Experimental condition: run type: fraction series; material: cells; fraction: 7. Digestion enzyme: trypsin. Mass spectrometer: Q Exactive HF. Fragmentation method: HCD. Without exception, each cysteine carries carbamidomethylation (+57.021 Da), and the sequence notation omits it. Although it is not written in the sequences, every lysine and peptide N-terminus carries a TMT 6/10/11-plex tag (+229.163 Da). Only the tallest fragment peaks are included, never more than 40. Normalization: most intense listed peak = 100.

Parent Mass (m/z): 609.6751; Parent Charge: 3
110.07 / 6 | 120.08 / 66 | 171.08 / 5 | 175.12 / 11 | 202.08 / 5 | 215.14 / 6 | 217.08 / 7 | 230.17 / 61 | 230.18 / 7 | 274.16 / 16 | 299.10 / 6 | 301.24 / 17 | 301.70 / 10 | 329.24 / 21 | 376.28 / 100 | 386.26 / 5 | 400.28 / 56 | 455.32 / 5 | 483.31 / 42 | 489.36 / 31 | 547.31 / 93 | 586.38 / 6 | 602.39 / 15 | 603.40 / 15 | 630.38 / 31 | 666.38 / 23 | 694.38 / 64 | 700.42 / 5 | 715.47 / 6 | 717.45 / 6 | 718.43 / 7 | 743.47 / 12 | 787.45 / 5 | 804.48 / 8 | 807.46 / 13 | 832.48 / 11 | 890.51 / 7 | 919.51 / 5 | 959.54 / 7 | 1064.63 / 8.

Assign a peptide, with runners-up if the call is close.
VAM[+15.9949]FLTDSNNIK
Estimated confidence: confident

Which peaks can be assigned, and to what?
120.08 imm. F | 202.08 internal-SN | 215.14 internal-LT | 217.08 internal-TD | 230.17 whole tag | 301.24 a1 | 329.24 b1 | 376.28 y1 | 400.28 b2 | 483.31 b3-CH4SO | 489.36 y2 | 547.31 b3 | 586.38 y3-NH3 | 603.40 y3 | 630.38 b4-CH4SO | 666.38 a4 | 694.38 b4 | 700.42 y4-NH3 | 717.45 y4 | 743.47 b5-CH4SO | 787.45 y5-NH3 | 804.48 y5 | 807.46 b5 | 890.51 b6-H2O | 919.51 y6 | 959.54 b7-CH4SO